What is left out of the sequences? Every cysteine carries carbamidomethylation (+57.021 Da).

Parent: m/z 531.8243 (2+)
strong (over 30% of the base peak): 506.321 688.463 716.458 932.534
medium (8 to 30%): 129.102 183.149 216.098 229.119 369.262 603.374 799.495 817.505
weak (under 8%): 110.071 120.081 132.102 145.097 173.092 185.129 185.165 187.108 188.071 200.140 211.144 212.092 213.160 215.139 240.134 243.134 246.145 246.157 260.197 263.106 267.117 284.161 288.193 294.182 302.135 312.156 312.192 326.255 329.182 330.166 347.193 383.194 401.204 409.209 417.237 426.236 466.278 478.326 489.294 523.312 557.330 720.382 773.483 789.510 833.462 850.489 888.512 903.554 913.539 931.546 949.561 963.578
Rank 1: VLRHPITNL (99%)
PTMs: none | Molecular formula: C48H83N15O12 | Monoisotopic mass: 1061.6346 Da | Bond coverage: 8 of 8 | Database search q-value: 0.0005 | From protein: Nucleoporin Nup54 alpha-helical domain-containing protein (npp-1, Q9U3B9) | Residues: 333-341 | Taxon: Caenorhabditis elegans | Observed mass: 1061.634 Da
Peak assignments: H immonium = 110.07, y1 = 132.10, internal-PI-CO = 183.15, a2 = 185.17, internal-PI = 211.14, b2 = 213.16, internal-IT = 215.14, internal-TN = 216.10, y2-NH3 = 229.12, y2 = 246.15, internal-PIT-H2O = 294.18, internal-PIT = 312.19, y3-H2O = 329.18, y3-NH3 = 330.17, y3 = 347.19, b3 = 369.26, y7-NH3++ = 417.24, internal-PITN = 426.24, b8++ = 466.28, a4 = 478.33, b4-NH3 = 489.29, b4 = 506.32, parent-NH3++ = 523.31, y5 = 557.33, b5 = 603.37, a6 = 688.46, b6 = 716.46, a7 = 789.51, b7-H2O = 799.50, b7 = 817.51, y7-NH3 = 833.46, y7 = 850.49, a8 = 903.55, b8-H2O = 913.54, b8 = 931.55, y8 = 963.58

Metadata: This one is from Caenorhabditis elegans. Recorded for this sample: strain: syp-4::ha(ie29); gfp::cosa-1(meIs8); genotype: HA-tagged SYP-4, GFP-tagged COSA-1; material: meiotic nuclei from germline; time: young adult (48 hours after L1); medium: peptone-enriched nematode growth medium with E. coli OP50; treatment: bait: anti-HA antibody (SYP-4::HA); extract: anti-HA immunoprecipitation, in-gel digestion. Proteolysis: chymotrypsin.